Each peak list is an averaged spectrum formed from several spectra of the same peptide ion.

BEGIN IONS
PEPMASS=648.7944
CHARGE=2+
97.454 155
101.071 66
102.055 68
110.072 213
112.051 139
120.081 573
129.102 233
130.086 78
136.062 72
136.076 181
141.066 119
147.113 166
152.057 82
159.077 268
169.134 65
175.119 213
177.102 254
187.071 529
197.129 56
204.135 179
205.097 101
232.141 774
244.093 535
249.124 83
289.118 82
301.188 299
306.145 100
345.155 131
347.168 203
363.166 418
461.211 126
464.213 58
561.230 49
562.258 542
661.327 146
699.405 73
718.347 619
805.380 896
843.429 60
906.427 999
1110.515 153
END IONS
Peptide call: GEGFTSGVTNN(deam)GR
Assignment confidence: 99%
Calculated mass: 1295.5742 Da | Source protein: Outer membrane porin C (ompC, P06996) | Taxon: Escherichia coli | Order not fixed by the main ion series: G1-E2
Matched peaks: 102.055 (imm(E)); 120.081 (imm(F)); 159.077 (a2); 175.119 (y1); 177.102 (int GF-CO); 187.071 (b2); 205.097 (int GF); 232.141 (y2); 244.093 (b3); 249.124 (int FT); 306.145 (int GFT); 347.168 (y3); 461.211 (y4); 561.230 (b6-H2O); 562.258 (y5); 661.327 (y6); 718.347 (y7); 805.380 (y8); 906.427 (y9); 1110.515 (y11)

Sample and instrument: Organism of origin: Escherichia coli. Fragment ions were generated by HCD.